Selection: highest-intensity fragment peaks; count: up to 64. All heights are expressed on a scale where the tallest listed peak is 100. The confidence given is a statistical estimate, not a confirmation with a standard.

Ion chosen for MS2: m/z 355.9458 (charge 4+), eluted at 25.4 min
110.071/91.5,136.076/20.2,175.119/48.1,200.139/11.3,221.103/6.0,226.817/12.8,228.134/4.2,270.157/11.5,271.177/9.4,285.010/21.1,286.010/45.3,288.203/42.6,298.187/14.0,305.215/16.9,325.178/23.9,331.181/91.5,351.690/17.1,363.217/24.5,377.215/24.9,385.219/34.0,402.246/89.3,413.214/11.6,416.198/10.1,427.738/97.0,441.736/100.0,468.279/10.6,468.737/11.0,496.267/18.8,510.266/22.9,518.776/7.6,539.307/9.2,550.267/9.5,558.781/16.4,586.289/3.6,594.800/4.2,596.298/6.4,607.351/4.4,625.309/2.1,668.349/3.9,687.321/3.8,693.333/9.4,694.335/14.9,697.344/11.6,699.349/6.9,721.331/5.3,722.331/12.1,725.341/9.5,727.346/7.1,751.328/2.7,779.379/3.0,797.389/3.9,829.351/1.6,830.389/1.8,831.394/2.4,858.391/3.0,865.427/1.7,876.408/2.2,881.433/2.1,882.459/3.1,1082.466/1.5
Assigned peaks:
m/z 175.119: y1 +R
m/z 288.203: y2 +L
m/z 402.246: y3 +N
m/z 539.307: y4 +H
m/z 270.157: y4++
m/z 668.349: y5 +E
m/z 797.389: y6 +E
m/z 468.279: b1 +[TMTpro]-Y
m/z 377.215: b3++ +RE
m/z 882.459: b4 +E
m/z 441.736: b4++
m/z 510.266: b5++ +H
m/z 271.177: y2-NH3
m/z 385.219: y3-NH3
m/z 779.379: y6-H2O
m/z 468.737: y7-NH3++
m/z 607.351: b2-NH3
m/z 351.690: p-NH3++++
m/z 200.139: internal-NL-CO
m/z 228.134: internal-NL
m/z 110.071: H immonium
m/z 136.076: Y immonium
m/z 305.215: intact tag
Peptide: [TMTpro]-YREEHNLR, very high
Mods: a TMTpro tag on the N-terminus
Formula: C55[13C]7H98N18[15N]2O18
Calculated monoisotopic mass: 1419.7544 Da
Explained intensity: 53%
Cleavages seen: 7 of 7
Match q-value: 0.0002
Protein's organism: Bdellovibrio bacteriovorus
Observed mass: 1419.754 Da
Residues the ladder does not order: none

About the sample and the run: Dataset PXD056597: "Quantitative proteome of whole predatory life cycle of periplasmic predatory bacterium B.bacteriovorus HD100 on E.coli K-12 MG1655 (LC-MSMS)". Sample from Bdellovibrio bacteriovorus HD100. The sample: strain: HD100 and K-12 MG1655; material: cell pellet; genotype: wild type; medium: Ca/HEPES buffer. Proteolytic enzyme: trypsin. Note that the instrument was Orbitrap Fusion Lumos.